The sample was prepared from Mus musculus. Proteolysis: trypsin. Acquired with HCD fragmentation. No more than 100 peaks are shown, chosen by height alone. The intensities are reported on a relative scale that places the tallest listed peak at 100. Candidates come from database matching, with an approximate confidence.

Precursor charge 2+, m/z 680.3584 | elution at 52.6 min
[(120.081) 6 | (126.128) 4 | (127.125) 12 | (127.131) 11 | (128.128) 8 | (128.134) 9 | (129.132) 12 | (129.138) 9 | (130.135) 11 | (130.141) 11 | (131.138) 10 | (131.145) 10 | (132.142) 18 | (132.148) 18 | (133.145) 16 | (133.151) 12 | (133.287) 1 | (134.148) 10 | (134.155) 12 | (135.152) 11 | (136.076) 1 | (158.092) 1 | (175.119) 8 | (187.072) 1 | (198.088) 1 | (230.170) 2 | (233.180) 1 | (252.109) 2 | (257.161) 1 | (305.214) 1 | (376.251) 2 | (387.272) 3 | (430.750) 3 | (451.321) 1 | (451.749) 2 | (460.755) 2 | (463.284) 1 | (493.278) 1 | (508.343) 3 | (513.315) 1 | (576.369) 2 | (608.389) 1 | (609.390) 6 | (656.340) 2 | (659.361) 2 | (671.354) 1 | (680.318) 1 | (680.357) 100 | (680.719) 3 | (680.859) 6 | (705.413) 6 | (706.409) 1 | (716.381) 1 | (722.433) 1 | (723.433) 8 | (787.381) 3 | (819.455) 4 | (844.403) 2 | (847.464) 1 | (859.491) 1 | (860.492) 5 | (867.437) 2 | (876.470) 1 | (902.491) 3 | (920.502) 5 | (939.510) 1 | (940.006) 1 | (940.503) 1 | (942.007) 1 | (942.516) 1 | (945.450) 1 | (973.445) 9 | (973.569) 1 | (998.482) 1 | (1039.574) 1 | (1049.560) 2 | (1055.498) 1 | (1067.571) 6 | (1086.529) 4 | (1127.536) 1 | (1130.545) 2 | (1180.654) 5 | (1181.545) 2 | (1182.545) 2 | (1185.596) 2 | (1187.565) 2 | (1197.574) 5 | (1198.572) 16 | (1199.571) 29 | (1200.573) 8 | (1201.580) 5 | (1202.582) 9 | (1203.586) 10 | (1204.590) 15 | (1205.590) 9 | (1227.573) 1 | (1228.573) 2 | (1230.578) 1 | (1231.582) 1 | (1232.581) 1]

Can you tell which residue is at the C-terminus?
R, that is, arginine.

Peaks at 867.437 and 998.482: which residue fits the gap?
Here the gap is 131.045, a match for methionine (M) with its residue mass of 131.040.

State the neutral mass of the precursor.
Neutral mass = 2 × (m/z − 1.00728) = 1358.702 Da.

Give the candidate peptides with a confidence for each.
{"[TMTpro]-GMYMGELVR": 0.99}

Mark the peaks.
  126.128 tag reporter
  127.125 tag reporter
  127.131 tag reporter
  128.128 tag reporter
  128.134 tag reporter
  129.132 tag reporter
  129.138 tag reporter
  130.135 tag reporter
  130.141 tag reporter
  131.138 tag reporter
  131.145 tag reporter
  132.142 tag reporter
  132.148 tag reporter
  133.145 tag reporter
  133.151 tag reporter
  134.148 tag reporter
  134.155 tag reporter
  135.152 tag reporter
  136.076 Imm-Y
  158.092 y1-NH3
  175.119 y1
  257.161 y2-NH3
  305.214 whole tag
  387.272 y3
  493.278 b2
  656.340 b3
  671.354 prec-H2O²⁺
  680.357 prec²⁺
  680.859 prec²⁺ M+1
  787.381 b4
  844.403 b5
  867.437 y7
  945.450 a6
  973.445 b6
  998.482 y8
  1086.529 b7
  1185.596 b8

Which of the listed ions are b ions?
b2, b3, b4, b5, b6, b7 and b8.